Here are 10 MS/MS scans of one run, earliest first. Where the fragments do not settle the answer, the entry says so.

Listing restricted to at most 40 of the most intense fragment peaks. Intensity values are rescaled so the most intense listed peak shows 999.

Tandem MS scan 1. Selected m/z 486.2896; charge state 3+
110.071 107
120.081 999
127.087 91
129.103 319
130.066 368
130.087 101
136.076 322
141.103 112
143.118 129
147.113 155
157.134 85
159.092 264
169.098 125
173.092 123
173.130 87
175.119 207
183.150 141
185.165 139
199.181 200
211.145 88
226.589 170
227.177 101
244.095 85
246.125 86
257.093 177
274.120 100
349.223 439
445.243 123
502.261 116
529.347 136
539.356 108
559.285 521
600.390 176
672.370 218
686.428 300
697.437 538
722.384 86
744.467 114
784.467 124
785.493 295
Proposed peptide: KPTVIFVLGGPGSGK (0.99)
Matched intensity: 40% | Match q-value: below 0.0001
Fragment annotation: 120.081 [immonium F], 129.103 [y1-H2O], 130.087 [y1-NH3], 147.113 [y1], 445.243 [y5], 502.261 [y6], 539.356 [b5], 559.285 [y7], 672.370 [y8], 686.428 [b6], 785.493 [b7]

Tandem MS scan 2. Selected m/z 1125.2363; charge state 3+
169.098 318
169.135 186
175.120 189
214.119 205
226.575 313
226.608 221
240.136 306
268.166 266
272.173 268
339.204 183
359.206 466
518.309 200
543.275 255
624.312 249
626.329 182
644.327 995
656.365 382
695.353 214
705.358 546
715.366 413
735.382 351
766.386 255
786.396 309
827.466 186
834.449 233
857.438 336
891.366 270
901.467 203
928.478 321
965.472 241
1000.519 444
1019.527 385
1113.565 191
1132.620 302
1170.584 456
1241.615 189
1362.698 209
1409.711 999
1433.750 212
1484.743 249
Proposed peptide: NVTDLIMNVGAGGGGGAPVAAAAPAAGGGAAAAAPAAEEK (0.90)
Matched intensity: 58% | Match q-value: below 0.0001
Fragment annotation: 169.098 [internal AP], 214.119 [b2], 240.136 [internal AAP], 268.166 [internal APV], 339.204 [internal APVA], 543.275 [b5], 644.327 [y6], 656.365 [b6], 705.358 [y17^2], 715.366 [y7], 786.396 [y8], 857.438 [y9], 928.478 [y10], 1000.519 [b9], 1113.565 [y13], 1170.584 [y14], 1241.615 [y15], 1409.711 [y17], 1484.743 [b17]

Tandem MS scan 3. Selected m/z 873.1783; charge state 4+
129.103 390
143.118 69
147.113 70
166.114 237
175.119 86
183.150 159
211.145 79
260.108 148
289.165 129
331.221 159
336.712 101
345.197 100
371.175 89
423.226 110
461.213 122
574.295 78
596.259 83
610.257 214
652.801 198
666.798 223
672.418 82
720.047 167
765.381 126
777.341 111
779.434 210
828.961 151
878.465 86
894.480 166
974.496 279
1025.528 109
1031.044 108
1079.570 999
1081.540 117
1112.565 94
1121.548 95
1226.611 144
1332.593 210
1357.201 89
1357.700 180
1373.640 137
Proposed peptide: KMDNC(cam)KPC(cam)GGAIPLC(cam)MVGEFNLPLDIIDRR (0.90)
Matched intensity: 60% | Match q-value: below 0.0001 | Organism: Arabidopsis thaliana
Fragment annotation: 166.114 [y2^2], 175.119 [y1], 183.150 [internal IP-CO], 211.145 [internal IP], 331.221 [y2], 336.712 [y5^2], 371.175 [internal PLC(cam)], 610.257 [b11^2], 666.798 [b12^2], 672.418 [y5], 720.047 [y18^3], 777.341 [b6], 828.961 [y14^2], 894.480 [y15^2], 974.496 [y16^2], 1031.044 [y17^2], 1079.570 [y18^2], 1332.593 [b12], 1357.201 [y24^2], 1357.700 [y24^2 isotope]
Probable co-eluting peptide: AMGIM(ox)NSFINDIFEK (2+), giving 147.113 [y1], 260.108 [b3], 423.226 [y3], 765.381 [y6], 878.465 [y7], 1025.528 [y8], 1112.565 [y9], 1226.611 [y10], 1373.640 [y11]

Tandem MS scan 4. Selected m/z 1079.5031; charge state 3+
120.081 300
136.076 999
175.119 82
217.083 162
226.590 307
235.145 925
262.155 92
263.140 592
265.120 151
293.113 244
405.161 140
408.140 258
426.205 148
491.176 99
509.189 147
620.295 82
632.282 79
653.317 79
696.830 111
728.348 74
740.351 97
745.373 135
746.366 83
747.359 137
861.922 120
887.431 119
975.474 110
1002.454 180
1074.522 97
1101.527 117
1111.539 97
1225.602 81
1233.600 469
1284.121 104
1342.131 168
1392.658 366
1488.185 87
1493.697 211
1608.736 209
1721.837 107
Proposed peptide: YVYEDTPFC(cam)LNLIDTPGHVDFSYEVSR (0.99)
Matched intensity: 83% | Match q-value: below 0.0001 | Organism: Arabidopsis thaliana
Fragment annotation: 120.081 [immonium F], 136.076 [immonium Y], 175.119 [y1], 217.083 [internal DT], 235.145 [a2], 262.155 [y2], 263.140 [b2], 265.120 [internal YE-CO], 293.113 [internal YE], 405.161 [internal PFC(cam)], 408.140 [internal YED], 426.205 [b3], 509.189 [internal YEDT], 696.830 [y12^2], 740.351 [y6], 745.373 [internal PFC(cam)LNL], 747.359 [y13^2], 887.431 [y7], 1002.454 [y8], 1101.527 [y9], 1111.539 [y19^2], 1233.600 [y21^2], 1284.121 [y22^2], 1392.658 [y12], 1488.185 [b25^2], 1493.697 [y13], 1608.736 [y14], 1721.837 [y15]

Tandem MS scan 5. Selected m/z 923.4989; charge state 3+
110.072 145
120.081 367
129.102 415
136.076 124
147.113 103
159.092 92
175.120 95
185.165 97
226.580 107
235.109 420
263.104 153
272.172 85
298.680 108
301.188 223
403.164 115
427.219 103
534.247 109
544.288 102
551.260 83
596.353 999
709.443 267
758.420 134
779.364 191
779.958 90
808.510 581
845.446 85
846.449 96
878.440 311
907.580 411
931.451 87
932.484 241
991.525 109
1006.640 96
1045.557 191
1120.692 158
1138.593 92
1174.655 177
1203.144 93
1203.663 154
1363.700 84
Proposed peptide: DFTGPSELADC(cam)LKDVNVVVIPAGVPR (0.90)
Matched intensity: 57% | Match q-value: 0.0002
Fragment annotation: 120.081 [immonium F], 175.120 [y1], 235.109 [a2], 263.104 [b2], 272.172 [y2], 298.680 [y6^2], 403.164 [b4-H2O], 427.219 [internal PSEL], 596.353 [y6], 709.443 [y7], 779.958 [y15-NH3^2], 808.510 [y8], 907.580 [y9], 931.451 [b17^2], 1006.640 [y10], 1120.692 [y11], 1174.655 [y22^2], 1203.144 [y23^2]

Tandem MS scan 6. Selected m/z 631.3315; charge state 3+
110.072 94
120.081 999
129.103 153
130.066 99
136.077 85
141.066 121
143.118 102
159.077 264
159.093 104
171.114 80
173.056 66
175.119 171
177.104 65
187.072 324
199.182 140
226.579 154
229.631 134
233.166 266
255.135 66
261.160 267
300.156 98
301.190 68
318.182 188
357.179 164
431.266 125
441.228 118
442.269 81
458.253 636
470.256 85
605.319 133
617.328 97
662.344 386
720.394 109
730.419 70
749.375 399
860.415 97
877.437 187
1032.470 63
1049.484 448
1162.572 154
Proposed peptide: GELGIFLIGDQSGFPWR (0.99)
Matched intensity: 85% | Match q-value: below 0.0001 | Organism: Arabidopsis thaliana
Fragment annotation: 120.081 [immonium F], 143.118 [internal LG-CO], 159.077 [a2], 159.093 [immonium W], 171.114 [internal LG], 173.056 [internal GD], 175.119 [y1], 187.072 [b2], 229.631 [y3^2], 233.166 [internal IF-CO], 261.160 [internal IF], 300.156 [b3], 318.182 [internal GIF], 357.179 [b4], 431.266 [internal LGIF], 441.228 [y3-NH3], 442.269 [a5], 458.253 [y3], 470.256 [b5], 605.319 [y4], 617.328 [b6], 662.344 [y5], 730.419 [b7], 749.375 [y6], 860.415 [y7-NH3], 877.437 [y7], 1032.470 [y9-NH3], 1049.484 [y9], 1162.572 [y10]

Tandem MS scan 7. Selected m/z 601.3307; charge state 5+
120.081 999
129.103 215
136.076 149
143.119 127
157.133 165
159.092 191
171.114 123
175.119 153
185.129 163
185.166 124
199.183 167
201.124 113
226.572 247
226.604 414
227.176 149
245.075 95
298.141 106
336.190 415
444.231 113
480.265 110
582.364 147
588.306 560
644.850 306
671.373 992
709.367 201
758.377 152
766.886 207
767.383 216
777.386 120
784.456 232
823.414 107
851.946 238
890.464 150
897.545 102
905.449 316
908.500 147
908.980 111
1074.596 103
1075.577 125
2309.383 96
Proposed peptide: YKELQDIIAILGLDELSEEDRLTVAR (0.90)
Matched intensity: 34% | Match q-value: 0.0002 | Organism: Arabidopsis thaliana
Fragment annotation: 136.076 [immonium Y], 175.119 [y1], 480.265 [y8^2], 588.306 [y10^2], 644.850 [y11^2], 709.367 [y12^2], 758.377 [y13-NH3^2], 766.886 [y13^2], 767.383 [y13^2 isotope], 777.386 [b6], 784.456 [b14-H2O^2], 823.414 [y14^2], 851.946 [y15^2], 890.464 [b7], 1074.596 [b9]

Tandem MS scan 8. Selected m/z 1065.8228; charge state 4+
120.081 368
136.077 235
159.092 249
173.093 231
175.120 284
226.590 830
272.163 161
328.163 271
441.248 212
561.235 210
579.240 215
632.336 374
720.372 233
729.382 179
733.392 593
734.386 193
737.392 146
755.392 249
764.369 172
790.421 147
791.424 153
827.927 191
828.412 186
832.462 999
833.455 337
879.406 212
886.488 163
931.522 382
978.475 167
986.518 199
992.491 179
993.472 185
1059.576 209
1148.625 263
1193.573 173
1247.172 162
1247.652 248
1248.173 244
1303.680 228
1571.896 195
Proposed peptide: TAVATDTILNQQGQNVIC(cam)VYVAIGQKASSVAQVVTSLQER (0.90)
Matched intensity: 42% | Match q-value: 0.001 | Organism: Arabidopsis thaliana
Fragment annotation: 136.077 [immonium Y], 173.093 [b2], 175.120 [y1], 272.163 [b3], 632.336 [y5], 729.382 [y14-NH3^2], 733.392 [y6], 755.392 [b8-H2O], 832.462 [y7], 886.488 [b9], 931.522 [y8], 1059.576 [y9], 1247.172 [y23^2], 1303.680 [y24^2]

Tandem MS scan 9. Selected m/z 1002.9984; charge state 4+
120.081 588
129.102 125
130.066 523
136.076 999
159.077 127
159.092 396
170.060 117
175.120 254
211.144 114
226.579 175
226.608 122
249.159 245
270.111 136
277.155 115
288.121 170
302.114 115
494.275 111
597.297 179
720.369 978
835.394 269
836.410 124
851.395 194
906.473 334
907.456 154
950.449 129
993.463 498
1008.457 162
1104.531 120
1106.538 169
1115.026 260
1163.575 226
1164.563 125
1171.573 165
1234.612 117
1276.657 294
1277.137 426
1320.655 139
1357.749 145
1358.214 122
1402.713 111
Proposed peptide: TPNAVNPLVWDYSPLLTIDTWEHAYYLDFENRR (0.60)
Fragment annotation: 120.081 [immonium F], 136.076 [immonium Y], 159.092 [immonium W], 175.120 [y1], 597.297 [b6], 836.410 [y6], 950.449 [y14^2], 1106.538 [y17-NH3^2], 1115.026 [y17^2], 1171.573 [y18^2], 1276.657 [y20^2]

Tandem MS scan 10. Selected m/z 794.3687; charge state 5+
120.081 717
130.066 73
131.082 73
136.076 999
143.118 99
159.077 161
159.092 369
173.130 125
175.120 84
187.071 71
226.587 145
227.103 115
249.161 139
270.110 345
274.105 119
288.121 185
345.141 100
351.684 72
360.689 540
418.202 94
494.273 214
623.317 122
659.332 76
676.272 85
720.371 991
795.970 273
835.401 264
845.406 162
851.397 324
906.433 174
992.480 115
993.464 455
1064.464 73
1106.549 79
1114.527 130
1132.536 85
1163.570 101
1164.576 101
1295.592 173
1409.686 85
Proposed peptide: YLGPFSGEPPSYLTGEFPGDYGWDTAGLSADPETFAR (0.90)
Matched intensity: 87% | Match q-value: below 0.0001
Fragment annotation: 120.081 [immonium F], 131.082 [internal TG-CO], 136.076 [immonium Y], 159.077 [internal TG], 159.092 [immonium W], 175.120 [y1], 187.071 [internal GE], 227.103 [internal EP], 249.161 [a2], 270.110 [internal PGD], 274.105 [internal SGE], 288.121 [internal TGE], 345.141 [internal DTAG], 351.684 [y6-H2O^2], 360.689 [y6^2], 418.202 [y7^2], 494.273 [y4], 623.317 [y5], 659.332 [y13-H2O^2], 676.272 [internal PGDYGW], 720.371 [y6], 835.401 [y7], 851.397 [b8], 906.433 [y8], 993.464 [y9], 1106.549 [y10], 1114.527 [b11-H2O], 1132.536 [b11], 1163.570 [y11], 1164.576 [y11 isotope], 1295.592 [b12]

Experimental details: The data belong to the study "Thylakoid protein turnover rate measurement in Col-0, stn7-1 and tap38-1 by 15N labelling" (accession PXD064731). Sample: Arabidopsis thaliana. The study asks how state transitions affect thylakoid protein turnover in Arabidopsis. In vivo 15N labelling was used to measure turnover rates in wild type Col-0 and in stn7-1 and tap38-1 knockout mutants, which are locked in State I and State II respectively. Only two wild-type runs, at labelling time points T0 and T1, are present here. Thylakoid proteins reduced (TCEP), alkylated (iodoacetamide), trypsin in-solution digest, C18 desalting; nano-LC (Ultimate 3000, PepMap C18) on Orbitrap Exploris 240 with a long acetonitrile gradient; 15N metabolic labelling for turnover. Experimental condition: strain: Col-0; genotype: wild type; treatment: 15N metabolic labelling. The protease used was trypsin. Acquired on Orbitrap Exploris 240 with HCD.